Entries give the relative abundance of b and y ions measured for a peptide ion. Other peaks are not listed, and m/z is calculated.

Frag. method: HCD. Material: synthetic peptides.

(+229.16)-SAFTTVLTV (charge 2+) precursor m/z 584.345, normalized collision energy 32
118.0863 10 y(1)
219.1339 63 y(2)
535.3077 10 b(3)
636.3555 17 b(4)
737.4031 76 b(5)
836.4716 100 b(6)
949.5556 34 b(7)

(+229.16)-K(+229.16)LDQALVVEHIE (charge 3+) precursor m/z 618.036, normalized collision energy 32
148.0604 5 y(1)
261.1445 11 y(2)
294.2177 3 b(1)²⁺
350.7597 3 b(2)²⁺
398.2034 12 y(3)
408.2732 26 b(3)²⁺
472.3025 5 b(4)²⁺
507.8210 19 b(5)²⁺
527.2460 2 y(4)
564.3631 56 b(6)²⁺
587.4281 1 b(1)
613.8973 90 b(7)²⁺
626.3144 1 y(5)
663.4315 54 b(8)²⁺
700.5121 1 b(2)
727.9528 100 b(9)²⁺
796.4822 6 b(10)²⁺
815.5391 2 b(3)
1037.5626 1 y(9)
1127.7189 1 b(6)
1226.7872 2 b(7)
1454.8983 2 b(9)

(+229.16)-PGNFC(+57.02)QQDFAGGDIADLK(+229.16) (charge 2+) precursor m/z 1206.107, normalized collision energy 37
376.2757 49 y(1)
384.2444 12 b(2)
489.3598 100 y(2)
498.2874 24 b(3)
604.3867 22 y(3)
618.3453 3 y(10)²⁺
645.3558 14 b(4)
675.4238 18 y(4)
788.5079 27 y(5)
805.3864 14 b(5)
903.5349 4 y(6)
933.4450 13 b(6)
960.5563 6 y(7)
1017.5778 12 y(8)
1061.5035 7 b(7)
1088.6149 8 y(9)
1176.5305 34 b(8)
1235.6833 11 y(10)
1323.5990 8 b(9)
1350.7102 3 y(11)
1623.7059 4 b(13)

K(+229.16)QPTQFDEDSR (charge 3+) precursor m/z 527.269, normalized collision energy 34
175.1190 6 y(1)
243.6655 4 b(2)²⁺
262.1510 41 y(2)
342.7157 6 b(4)²⁺
377.1779 5 y(3)
486.3238 100 b(2)
506.2205 11 y(4)
547.7411 10 y(9)²⁺
621.2474 16 y(5)
684.4242 3 b(4)
768.3159 26 y(6)
812.4828 2 b(5)
896.3745 18 y(7)
997.4221 5 y(8)
1094.4749 5 y(9)

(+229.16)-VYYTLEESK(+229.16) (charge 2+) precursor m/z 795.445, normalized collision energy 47
329.2386 100 b(1)
376.2757 17 y(1)
463.3078 22 y(2)
492.3019 51 b(2)
592.3503 9 y(3)
655.3653 19 b(3)
721.3929 5 y(4)
756.4130 12 b(4)
834.4770 3 y(5)
869.4970 3 b(5)
935.5247 2 y(6)
998.5396 2 b(6)

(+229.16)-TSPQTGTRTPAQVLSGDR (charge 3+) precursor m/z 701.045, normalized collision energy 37
175.1190 100 y(1)
290.1459 2 y(2)
331.2179 20 b(1)
347.1674 7 y(3)
418.2499 35 b(2)
434.1994 13 y(4)
471.7538 6 y(9)²⁺
515.3027 2 b(3)
522.2776 2 y(10)²⁺
529.7932 18 b(8)²⁺
547.2834 15 y(5)
580.3171 6 b(9)²⁺
600.3282 5 y(11)²⁺
643.3613 26 b(4)
646.3519 17 y(6)
650.8521 6 y(12)²⁺
664.3620 17 b(11)²⁺
679.3628 8 y(13)²⁺
728.3913 71 b(12)²⁺
729.8866 6 y(14)²⁺
744.4089 10 b(5)
774.4105 14 y(7)
777.9255 27 b(13)²⁺
801.4304 12 b(6)
834.4675 17 b(14)²⁺
842.4423 29 y(16)²⁺
845.4476 11 y(8)
877.9836 7 b(15)²⁺
885.9583 24 y(17)²⁺
902.4781 7 b(7)
906.4943 5 b(16)²⁺
942.5003 75 y(9)
964.0078 52 b(17)²⁺
1043.5480 25 y(10)
1058.5792 2 b(8)
1770.9093 6 y(17)

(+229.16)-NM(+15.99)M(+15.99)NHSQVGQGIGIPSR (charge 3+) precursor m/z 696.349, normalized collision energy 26
175.1190 8 y(1)
359.2037 64 y(3)
445.1965 32 b(5)²⁺
472.2878 4 y(4)
488.7126 40 b(6)²⁺
529.3093 36 y(5)
552.7418 60 b(7)²⁺
602.2761 60 b(8)²⁺
630.7867 20 b(9)²⁺
642.3933 12 y(6)
668.3600 12 y(13)²⁺
694.8160 28 b(10)²⁺
699.4148 44 y(7)
723.3268 24 b(11)²⁺
752.3268 8 b(4)
779.8688 16 b(12)²⁺
808.3796 20 b(13)²⁺
827.4734 16 y(8)
864.9216 24 b(14)²⁺
884.4948 100 y(9)
889.3858 12 b(5)
983.5632 44 y(10)
1111.6218 32 y(11)
1198.6538 28 y(12)

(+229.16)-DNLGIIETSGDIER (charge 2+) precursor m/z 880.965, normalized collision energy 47
175.1190 99 y(1)
304.1616 14 y(2)
345.1971 83 b(1)
417.2456 64 y(3)
459.2401 72 b(2)
532.2725 4 y(4)
572.3242 26 b(3)
589.2940 6 y(5)
629.3456 100 b(4)
676.3260 5 y(6)
742.4297 38 b(5)
777.3737 9 y(7)
855.5137 8 b(6)
906.4163 2 y(8)
984.5563 2 b(7)
1019.5004 2 y(9)
1189.6060 2 y(11)

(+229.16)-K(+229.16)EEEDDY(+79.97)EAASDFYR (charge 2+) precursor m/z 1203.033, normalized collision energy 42
175.1190 58 y(1)
338.1823 14 y(2)
485.2507 100 y(3)
587.4281 26 b(1)
600.2776 9 y(4)
687.3097 7 y(5)
716.4707 14 b(2)
724.3234 9 b(7)²⁺
758.3468 8 y(6)
788.8447 17 b(8)²⁺
824.3632 7 b(9)²⁺
829.3839 25 y(7)
845.5133 9 b(3)
859.8818 5 b(10)²⁺
958.4265 4 y(8)
974.5559 7 b(4)
1089.5829 17 b(5)
1201.4562 16 y(9)
1204.6097 16 b(6)
1316.4830 12 y(10)

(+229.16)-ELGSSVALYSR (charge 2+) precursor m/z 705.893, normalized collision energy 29
175.1190 60 y(1)
262.1510 8 y(2)
359.2128 100 b(1)
472.2969 45 b(2)
529.3184 7 b(3)
609.3355 8 y(5)
616.3503 9 b(4)
703.3824 20 b(5)
708.4039 8 y(6)
802.4508 24 b(6)
873.4879 61 b(7)
882.4680 10 y(8)
939.4894 73 y(9)
986.5720 77 b(8)
1052.5735 79 y(10)
1149.6353 24 b(9)
1236.6674 38 b(10)